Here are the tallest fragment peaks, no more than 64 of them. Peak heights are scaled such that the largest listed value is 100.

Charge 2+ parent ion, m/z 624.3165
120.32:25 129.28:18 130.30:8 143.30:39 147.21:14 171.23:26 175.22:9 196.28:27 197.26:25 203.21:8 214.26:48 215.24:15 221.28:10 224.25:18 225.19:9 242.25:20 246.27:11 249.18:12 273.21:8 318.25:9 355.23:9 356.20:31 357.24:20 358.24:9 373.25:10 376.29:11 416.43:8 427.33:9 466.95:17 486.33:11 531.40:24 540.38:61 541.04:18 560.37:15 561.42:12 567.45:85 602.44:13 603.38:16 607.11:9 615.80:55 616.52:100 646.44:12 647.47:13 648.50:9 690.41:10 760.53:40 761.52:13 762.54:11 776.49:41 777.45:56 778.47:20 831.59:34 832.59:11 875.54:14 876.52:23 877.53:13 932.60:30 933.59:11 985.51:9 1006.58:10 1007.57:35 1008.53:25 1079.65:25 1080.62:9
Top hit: QIMVSEGQEVK - 0.99
Modified residues: none; Chemical formula: C52H90N14O19S; Theoretical neutral mass: 1246.6227 Da; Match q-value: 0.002; Residues the ladder does not order: Q1-I2, S5-E6, G7-E9
Marked peaks: [(147.21, "y(1)+"), (214.26, "a(2)+"), (224.25, "b(2)-H2O+"), (242.25, "b(2)+"), (246.27, "y(2)+"), (355.23, "b(3)-H2O+"), (356.20, "b(3)-NH3+"), (373.25, "b(3)+"), (486.33, "y(4)-NH3+"), (560.37, "y(5)+"), (615.80, "prec-H2O++"), (776.49, "y(7)+"), (875.54, "y(8)+"), (985.51, "b(9)-NH3+"), (1006.58, "y(9)+")]

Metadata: The specimen is from Methylorubrum extorquens PA1. Sample conditions: strain: PA1; material: bacterial cells. The proteins underwent trypsin digestion. The instrument in this experiment was Orbitrap Fusion; ions were fragmented by HCD. Fragment tolerance: 0.5 m/z.